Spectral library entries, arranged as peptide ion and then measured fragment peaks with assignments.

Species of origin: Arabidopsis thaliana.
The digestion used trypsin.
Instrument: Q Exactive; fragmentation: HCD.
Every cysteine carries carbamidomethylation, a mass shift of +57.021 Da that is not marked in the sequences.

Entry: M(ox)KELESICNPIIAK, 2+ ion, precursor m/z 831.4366
129.10	999	y1-H2O+
130.09	196	y1-NH3+
147.11	226	y1+
183.15	189	?
184.11	180	int. NP-CO
212.10	139	int. NP
212.14	496	b2-CH4SO+
218.15	718	y2+
268.13	142	?
275.08	171	int. CN
276.14	519	b2+
331.24	288	y3+
341.18	199	b3-CH4SO+
405.18	549	b3+
541.38	157	?
598.30	188	?
655.42	157	y6+
815.45	228	y7+
1015.57	274	y9+
1121.48	167	?
1189.52	181	?
1257.69	200	y11+
1386.73	220	y12+
1387.73	250	y12+ isotope
How sure: confident, 99%